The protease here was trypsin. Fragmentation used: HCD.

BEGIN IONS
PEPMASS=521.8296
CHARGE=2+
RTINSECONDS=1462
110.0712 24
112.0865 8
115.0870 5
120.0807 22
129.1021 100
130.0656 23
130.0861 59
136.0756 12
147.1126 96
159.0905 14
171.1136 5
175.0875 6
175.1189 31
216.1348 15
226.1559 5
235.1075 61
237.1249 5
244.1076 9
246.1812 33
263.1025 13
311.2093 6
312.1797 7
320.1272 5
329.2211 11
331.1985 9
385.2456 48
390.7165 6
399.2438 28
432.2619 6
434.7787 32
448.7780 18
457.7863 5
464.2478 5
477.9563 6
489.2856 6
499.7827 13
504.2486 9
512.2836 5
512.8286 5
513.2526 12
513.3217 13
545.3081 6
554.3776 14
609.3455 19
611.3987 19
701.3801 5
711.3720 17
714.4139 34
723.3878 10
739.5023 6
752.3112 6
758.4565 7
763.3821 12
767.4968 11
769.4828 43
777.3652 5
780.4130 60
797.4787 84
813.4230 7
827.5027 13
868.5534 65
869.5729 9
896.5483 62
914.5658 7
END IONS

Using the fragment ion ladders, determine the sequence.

A precursor at m/z 521.8296 with charge 2+ means a neutral mass of 1041.645 Da.

With water plus a proton (19.018) as the starting point, the y ladder from the C-terminus reads:
y1 147.1126: +128.0948 = K
y2 246.1812: +99.0686 = V
y3 432.2619: +186.0807 = W
y4 489.2856: +57.0237 = G
y ion 758.4565: +269.1709 = perhaps L/I + R (order unknown)
y ion 914.5658: +156.1093 = R
How far from the last y ion to MH+? 128.09 = K

b series from the N-terminal end, starting value H+ (1.007):
b ion 554.3776: +553.3703 = a gap that this step does not resolve
b ion 611.3987: +57.0211 = G
b ion 797.4787: +186.0800 = W
b ion 896.5483: +99.0696 = V
From the final b ion to the full peptide (MH+, water subtracted): 128.09 = K

What the steps support is KR[gap 269.1709]GWVK; they leave the rest open.

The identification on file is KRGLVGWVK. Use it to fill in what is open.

GLV accounts for the 269.1709 gap (calc. 269.174).
Its calculated mass is 1041.645 Da, and the precursor gives 1041.645.

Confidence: 99%
Annotated peaks:
147.1126 y1
246.1812 y2
432.2619 y3
489.2856 y4
758.4565 y7
914.5658 y8
457.7863 y8^2
554.3776 b5
611.3987 b6
797.4787 b7
399.2438 b7^2
896.5483 b8
448.7780 b8^2
129.1021 y1-H2O
130.0861 y1-NH3
769.4828 a7
868.5534 a8
512.8286 precursor-H2O^2
513.3217 precursor-NH3^2
112.0865 Imm-R-NH3
159.0905 Imm-W
Apparently also in the isolation window: DFGNSPLHR, 2+, precursor 521.76. Ions: y1 175.1189, b2 263.1025, y2 312.1797, b3 320.1272, y5 609.3455, y6 723.3878, y7 780.4130